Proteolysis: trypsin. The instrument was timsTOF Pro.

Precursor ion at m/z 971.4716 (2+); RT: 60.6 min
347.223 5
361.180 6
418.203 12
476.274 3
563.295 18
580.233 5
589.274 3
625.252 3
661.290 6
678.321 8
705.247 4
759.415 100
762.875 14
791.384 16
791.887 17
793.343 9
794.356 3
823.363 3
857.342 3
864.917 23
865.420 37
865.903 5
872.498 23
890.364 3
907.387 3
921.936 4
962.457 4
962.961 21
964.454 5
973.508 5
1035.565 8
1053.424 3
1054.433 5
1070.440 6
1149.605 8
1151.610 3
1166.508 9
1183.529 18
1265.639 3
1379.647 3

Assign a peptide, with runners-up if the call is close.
{"VNFGPYDNYIPVSELSK": 0.99}

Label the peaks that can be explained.
y_3 347.223, y_5 563.295, y_7 759.415, y_8 872.498, y_9 1035.565, y_10 1149.605, y_13(2+) 762.875, y_14(2+) 791.384, y_15(2+) 864.917, y_16(2+) 921.936, b_3 361.180, b_4 418.203, b_6 678.321, b_7 793.343, b_8 907.387, b_9 1070.440, b_10 1183.529, b_12 1379.647, b_6-17 661.290, b_8-17 890.364, b_9-17 1053.424, b_10-17 1166.508, precursor-18(2+) 962.457, precursor-17(2+) 962.961, y_14(2+)+i 791.887, y_15(2+)+i 865.420

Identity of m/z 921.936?
Ion: y_16(2+). m/z: 921.936. Corresponds to the last 16 residues (NFGPYDNYIPVSELSK), charge 2+.

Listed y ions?
y3, y5, y7, y8, y9, y10, y13, y14, y15 and y16.

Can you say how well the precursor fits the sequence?
The expected m/z is 971.4833, making the error -12.0 ppm.

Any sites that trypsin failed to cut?
Count: 0.